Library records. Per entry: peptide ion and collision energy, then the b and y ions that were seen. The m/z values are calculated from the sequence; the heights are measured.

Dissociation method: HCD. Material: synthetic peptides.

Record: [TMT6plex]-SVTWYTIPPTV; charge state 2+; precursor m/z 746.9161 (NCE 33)
219.134 -> 5 <y(2)>
316.187 -> 15 <y(3)>
413.239 -> 100 <y(4)>
416.271 -> 3 <b(2)>
517.318 -> 6 <b(3)>
703.398 -> 8 <b(4)>
866.461 -> 11 <b(5)>
967.509 -> 32 <b(6)>
1080.593 -> 17 <b(7)>

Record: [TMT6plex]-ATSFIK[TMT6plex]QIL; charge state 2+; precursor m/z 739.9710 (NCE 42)
132.102 -> 3 <y(1)>
301.207 -> 75 <b(1)>
373.245 -> 2 <y(3)>
402.255 -> 39 <b(2)>
489.287 -> 62 <b(3)>
539.347 -> 3 <y(7) 2+>
553.852 -> 78 <b(6) 2+>
617.882 -> 87 <b(7) 2+>
636.355 -> 100 <b(4)>
674.424 -> 19 <b(8) 2+>
730.502 -> 42 <y(4)>
749.440 -> 56 <b(5)>
843.586 -> 13 <y(5)>
990.655 -> 7 <y(6)>
1106.697 -> 2 <b(6)>
1178.735 -> 10 <y(8)>

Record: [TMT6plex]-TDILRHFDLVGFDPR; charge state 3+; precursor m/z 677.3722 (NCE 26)
175.119 -> 2 <y(1)>
272.172 -> 100 <y(2)>
446.245 -> 2 <b(2)>
614.338 -> 7 <b(8) 2+>
670.880 -> 1 <b(9) 2+>
720.414 -> 3 <b(10) 2+>
803.441 -> 1 <y(7)>
879.972 -> 100 <b(13) 2+>

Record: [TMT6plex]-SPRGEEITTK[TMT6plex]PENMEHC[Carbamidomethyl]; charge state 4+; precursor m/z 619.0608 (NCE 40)
179.048 -> 54 <y(1)>
285.682 -> 11 <b(3) 2+>
316.107 -> 48 <y(2)>
317.202 -> 11 <b(1)>
378.714 -> 10 <b(5) 2+>
443.235 -> 19 <b(6) 2+>
445.150 -> 6 <y(3)>
519.972 -> 37 <b(10) 3+>
550.301 -> 6 <b(8) 2+>
595.337 -> 40 <b(12) 3+>
600.825 -> 4 <b(9) 2+>
633.351 -> 100 <b(13) 3+>
677.031 -> 29 <b(14) 3+>
720.045 -> 52 <b(15) 3+>
756.420 -> 5 <b(5)>
779.454 -> 15 <b(10) 2+>
892.501 -> 6 <b(12) 2+>
949.523 -> 12 <b(13) 2+>

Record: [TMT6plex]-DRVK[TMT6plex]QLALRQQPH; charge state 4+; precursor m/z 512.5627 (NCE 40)
156.077 -> 100 <y(1)>
251.153 -> 10 <b(2) 2+>
253.130 -> 37 <y(2)>
345.197 -> 24 <b(1)>
362.566 -> 4 <b(5) 3+>
400.261 -> 6 <b(6) 3+>
423.940 -> 12 <b(7) 3+>
461.634 -> 13 <b(8) 3+>
479.316 -> 8 <b(4) 2+>
513.668 -> 33 <b(9) 3+>
543.345 -> 4 <b(5) 2+>
556.354 -> 50 <b(10) 3+>
568.351 -> 4 <y(12) 3+>
599.040 -> 37 <b(11) 3+>
635.406 -> 8 <b(7) 2+>
691.948 -> 6 <b(8) 2+>
769.998 -> 4 <b(9) 2+>
849.469 -> 4 <y(7)>

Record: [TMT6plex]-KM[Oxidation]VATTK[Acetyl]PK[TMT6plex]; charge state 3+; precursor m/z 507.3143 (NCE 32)
237.168 -> 13 <y(2) 2+>
253.154 -> 3 <b(2) 2+>
302.688 -> 7 <b(3) 2+>
322.221 -> 5 <y(3) 2+>
338.207 -> 4 <b(4) 2+>
372.744 -> 1 <y(4) 2+>
376.276 -> 17 <y(1)>
388.731 -> 3 <b(5) 2+>
423.268 -> 1 <y(5) 2+>
473.328 -> 100 <y(2)>
505.301 -> 18 <b(2)>
524.307 -> 1 <b(7) 2+>
604.369 -> 6 <b(3)>
643.434 -> 7 <y(3)>
675.406 -> 6 <b(4)>
744.482 -> 5 <y(4)>
776.454 -> 3 <b(5)>
845.529 -> 8 <y(5)>
877.501 -> 4 <b(6)>

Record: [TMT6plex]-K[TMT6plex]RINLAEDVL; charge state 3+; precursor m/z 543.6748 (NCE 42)
132.102 -> 19 <y(1)>
231.170 -> 3 <y(2)>
372.268 -> 3 <b(2) 2+>
428.810 -> 1 <b(3) 2+>
485.832 -> 7 <b(4) 2+>
542.374 -> 7 <b(5) 2+>
577.892 -> 10 <b(6) 2+>
642.414 -> 17 <b(7) 2+>
699.927 -> 100 <b(8) 2+>

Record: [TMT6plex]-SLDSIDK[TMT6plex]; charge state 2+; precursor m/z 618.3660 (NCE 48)
317.202 -> 68 <b(1)>
376.276 -> 88 <y(1)>
430.286 -> 19 <b(2)>
491.303 -> 23 <y(2)>
545.313 -> 100 <b(3)>
632.345 -> 32 <b(4)>
691.419 -> 16 <y(4)>
745.429 -> 3 <b(5)>
806.446 -> 6 <y(5)>
860.456 -> 13 <b(6)>
919.530 -> 3 <y(6)>

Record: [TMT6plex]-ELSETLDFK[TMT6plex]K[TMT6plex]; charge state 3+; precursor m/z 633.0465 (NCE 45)
359.213 -> 100 <b(1)>
367.270 -> 2 <y(2) 2+>
376.276 -> 50 <y(1)>
440.805 -> 33 <y(3) 2+>
472.297 -> 35 <b(2)>
498.318 -> 4 <y(4) 2+>
554.860 -> 3 <y(5) 2+>
559.329 -> 26 <b(3)>
605.384 -> 3 <y(6) 2+>
669.905 -> 2 <y(7) 2+>
688.371 -> 36 <b(4)>
713.421 -> 3 <y(8) 2+>
761.432 -> 11 <b(9) 2+>
769.963 -> 3 <y(9) 2+>
789.419 -> 26 <b(5)>
880.602 -> 10 <y(3)>
902.503 -> 8 <b(6)>
995.629 -> 6 <y(4)>
1017.530 -> 39 <b(7)>
1108.713 -> 3 <y(5)>
1164.599 -> 6 <b(8)>
1209.761 -> 3 <y(6)>

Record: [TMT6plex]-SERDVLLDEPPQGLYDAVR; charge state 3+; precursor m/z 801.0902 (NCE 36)
175.119 -> 13 <y(1)>
274.187 -> 1 <y(2)>
301.677 -> 2 <b(3) 2+>
345.224 -> 26 <y(3)>
359.190 -> 15 <b(4) 2+>
408.724 -> 4 <b(5) 2+>
446.245 -> 2 <b(2)>
460.251 -> 3 <y(4)>
465.266 -> 8 <b(6) 2+>
509.769 -> 10 <y(9) 2+>
521.808 -> 7 <b(7) 2+>
558.296 -> 34 <y(10) 2+>
579.322 -> 100 <b(8) 2+>
602.346 -> 1 <b(3)>
623.315 -> 5 <y(5)>
643.843 -> 36 <b(9) 2+>
692.370 -> 15 <b(10) 2+>
717.373 -> 3 <b(4)>
736.399 -> 3 <y(6)>
740.896 -> 1 <b(11) 2+>
793.420 -> 16 <y(7)>
804.925 -> 4 <b(12) 2+>
816.441 -> 2 <b(5)>
833.436 -> 6 <b(13) 2+>
889.978 -> 3 <b(14) 2+>
921.479 -> 7 <y(8)>
929.525 -> 4 <b(6)>
1018.532 -> 34 <y(9)>
1029.023 -> 6 <b(16) 2+>
1042.609 -> 3 <b(7)>
1064.542 -> 1 <b(17) 2+>
1114.076 -> 2 <b(18) 2+>
1115.584 -> 37 <y(10)>
1157.636 -> 21 <b(8)>
1244.627 -> 15 <y(11)>
1286.679 -> 16 <b(9)>
1359.654 -> 4 <y(12)>
1472.738 -> 1 <y(13)>

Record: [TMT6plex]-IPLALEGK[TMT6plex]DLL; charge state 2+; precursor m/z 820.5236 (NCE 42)
343.254 -> 100 <b(1)>
440.307 -> 5 <b(2)>
544.332 -> 2 <y(8) 2+>
553.391 -> 6 <b(3)>
624.428 -> 7 <b(4)>
698.434 -> 3 <b(9) 2+>
717.471 -> 4 <y(4)>
737.512 -> 2 <b(5)>
774.492 -> 17 <y(5)>
866.555 -> 2 <b(6)>
903.535 -> 9 <y(6)>
1016.619 -> 6 <y(7)>
1087.656 -> 7 <y(8)>
1200.740 -> 2 <y(9)>
1297.793 -> 15 <y(10)>

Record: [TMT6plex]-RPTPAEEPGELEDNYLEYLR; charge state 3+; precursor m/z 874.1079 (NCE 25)
175.119 -> 15 <y(1)>
288.203 -> 6 <y(2)>
292.690 -> 3 <b(3) 2+>
376.734 -> 4 <b(5) 2+>
386.271 -> 7 <b(1)>
441.256 -> 24 <b(6) 2+>
451.266 -> 17 <y(3)>
505.777 -> 100 <b(7) 2+>
554.303 -> 17 <b(8) 2+>
580.309 -> 13 <y(4)>
582.814 -> 12 <b(9) 2+>
584.372 -> 2 <b(3)>
647.335 -> 78 <b(10) 2+>
664.330 -> 3 <y(10) 2+>
693.393 -> 20 <y(5)>
703.878 -> 51 <b(11) 2+>
752.462 -> 3 <b(5)>
768.399 -> 41 <b(12) 2+>
805.888 -> 75 <y(13) 2+>
825.912 -> 49 <b(13) 2+>
856.456 -> 14 <y(6)>
870.410 -> 2 <y(14) 2+>
881.504 -> 11 <b(6)>
882.934 -> 21 <b(14) 2+>
964.465 -> 16 <b(15) 2+>
970.499 -> 27 <y(7)>
1010.547 -> 48 <b(7)>
1018.976 -> 2 <y(17) 2+>
1021.007 -> 10 <b(16) 2+>
1085.526 -> 47 <y(8)>
1118.026 -> 2 <y(19) 2+>
1164.621 -> 2 <b(9)>
1167.060 -> 6 <b(18) 2+>
1214.569 -> 29 <y(9)>
1223.602 -> 4 <b(19) 2+>
1293.664 -> 6 <b(10)>
1327.653 -> 17 <y(10)>
1406.748 -> 1 <b(11)>
1456.695 -> 3 <y(11)>
1513.717 -> 7 <y(12)>
1610.770 -> 17 <y(13)>
1739.812 -> 1 <y(14)>

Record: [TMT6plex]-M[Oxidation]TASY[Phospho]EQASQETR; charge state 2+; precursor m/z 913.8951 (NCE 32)
175.119 -> 47 <y(1)>
276.167 -> 100 <y(2)>
377.206 -> 49 <b(1)>
405.209 -> 23 <y(3)>
478.253 -> 21 <b(2)>
533.268 -> 14 <y(4)>
549.290 -> 25 <b(3)>
620.300 -> 30 <y(5)>
636.322 -> 10 <b(4)>
691.337 -> 30 <y(6)>
819.396 -> 37 <y(7)>
879.352 -> 13 <b(5)>
948.438 -> 15 <y(8)>
1008.395 -> 16 <b(6)>
1136.453 -> 11 <b(7)>
1191.468 -> 13 <y(9)>
1207.490 -> 17 <b(8)>
1278.500 -> 32 <y(10)>
1294.522 -> 5 <b(9)>
1349.537 -> 48 <y(11)>
1450.585 -> 41 <y(12)>
1551.624 -> 11 <b(11)>
1652.671 -> 8 <b(12)>

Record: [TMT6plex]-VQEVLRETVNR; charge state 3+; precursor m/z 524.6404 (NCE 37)
175.119 -> 73 <y(1)>
289.162 -> 9 <y(2)>
329.239 -> 21 <b(1)>
387.714 -> 5 <y(6) 2+>
388.230 -> 11 <y(3)>
444.257 -> 4 <y(7) 2+>
457.297 -> 31 <b(2)>
477.800 -> 19 <b(6) 2+>
489.278 -> 29 <y(4)>
493.791 -> 66 <y(8) 2+>
542.322 -> 13 <b(7) 2+>
586.340 -> 100 <b(3)>
592.845 -> 39 <b(8) 2+>
618.321 -> 44 <y(5)>
622.341 -> 23 <y(10) 2+>
642.380 -> 26 <b(9) 2+>
685.408 -> 58 <b(4)>
699.401 -> 69 <b(10) 2+>
798.492 -> 12 <b(5)>
1184.684 -> 2 <b(8)>
1243.675 -> 3 <y(10)>